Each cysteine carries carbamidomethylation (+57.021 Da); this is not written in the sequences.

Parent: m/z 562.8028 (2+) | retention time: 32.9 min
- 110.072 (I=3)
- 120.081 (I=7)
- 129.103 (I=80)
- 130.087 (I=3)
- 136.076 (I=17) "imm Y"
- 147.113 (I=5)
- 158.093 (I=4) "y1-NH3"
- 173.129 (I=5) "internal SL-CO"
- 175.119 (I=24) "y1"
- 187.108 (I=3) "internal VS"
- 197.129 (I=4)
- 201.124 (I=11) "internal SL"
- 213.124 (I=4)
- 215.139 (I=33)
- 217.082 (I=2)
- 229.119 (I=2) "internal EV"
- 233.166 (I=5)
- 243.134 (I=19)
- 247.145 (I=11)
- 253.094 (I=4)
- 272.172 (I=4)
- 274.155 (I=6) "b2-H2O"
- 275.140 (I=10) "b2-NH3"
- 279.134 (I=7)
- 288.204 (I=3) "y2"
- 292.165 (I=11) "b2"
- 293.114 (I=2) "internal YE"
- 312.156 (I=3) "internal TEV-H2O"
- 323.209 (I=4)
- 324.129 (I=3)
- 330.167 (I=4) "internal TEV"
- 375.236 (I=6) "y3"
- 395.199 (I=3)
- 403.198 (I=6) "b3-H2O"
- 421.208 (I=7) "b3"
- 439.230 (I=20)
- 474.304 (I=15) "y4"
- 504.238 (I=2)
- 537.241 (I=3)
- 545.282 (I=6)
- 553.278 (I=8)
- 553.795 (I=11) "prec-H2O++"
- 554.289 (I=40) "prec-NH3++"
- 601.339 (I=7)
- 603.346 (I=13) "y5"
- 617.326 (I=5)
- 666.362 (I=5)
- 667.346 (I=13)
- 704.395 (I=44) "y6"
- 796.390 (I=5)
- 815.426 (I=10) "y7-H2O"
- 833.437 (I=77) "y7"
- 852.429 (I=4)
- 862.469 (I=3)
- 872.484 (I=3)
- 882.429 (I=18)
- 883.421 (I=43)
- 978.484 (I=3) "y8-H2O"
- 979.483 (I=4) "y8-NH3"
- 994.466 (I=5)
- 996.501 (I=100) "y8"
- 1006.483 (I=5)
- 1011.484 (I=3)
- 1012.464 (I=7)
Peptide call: KYETEVSLR
Match probability: 0.99
Alternative assignments: -
Molecular formula: C49H81N13O17
Calculated monoisotopic mass: 1123.5873 Da
Share of listed intensity explained: 55%
Protein's organism: Homo sapiens

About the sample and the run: The sample was taken from Homo sapiens. These are HCD spectra.